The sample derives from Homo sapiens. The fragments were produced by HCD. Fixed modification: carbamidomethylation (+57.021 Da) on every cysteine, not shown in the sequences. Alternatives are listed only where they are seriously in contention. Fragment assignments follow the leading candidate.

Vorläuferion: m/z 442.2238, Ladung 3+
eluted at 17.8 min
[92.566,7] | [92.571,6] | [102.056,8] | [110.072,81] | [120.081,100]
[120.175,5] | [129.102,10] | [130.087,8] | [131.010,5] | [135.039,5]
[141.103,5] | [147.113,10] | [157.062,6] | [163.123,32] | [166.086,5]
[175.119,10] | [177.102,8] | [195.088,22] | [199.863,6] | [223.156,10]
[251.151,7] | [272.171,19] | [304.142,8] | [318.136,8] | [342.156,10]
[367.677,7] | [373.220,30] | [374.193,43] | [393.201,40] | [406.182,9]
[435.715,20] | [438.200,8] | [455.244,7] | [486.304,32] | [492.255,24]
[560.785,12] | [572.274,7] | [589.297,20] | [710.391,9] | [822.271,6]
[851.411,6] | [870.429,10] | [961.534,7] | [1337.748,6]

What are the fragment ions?
175.119 is y1+ +R, 272.171 is y2+ +P, 373.220 is y3+ +T, 486.304 is y4+ +L, 710.391 is y6+ +SH, 870.429 is y7+ +C, 435.715 is y7++, 492.255 is y8++ +I, 560.785 is y9++ +H, 374.193 is y9+++, 589.297 is y10++ +G, 393.201 is y10+++, 342.156 is b3+ +FGH, 455.244 is b4+ +I, 177.102 is a2+, 195.088 is GH internal, 223.156 is HI-CO internal, 251.151 is HI internal, 110.072 is imm H, 120.081 is imm F

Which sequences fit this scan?
FGHICSHLTPR
Confidence: almost certain
Other contenders: none close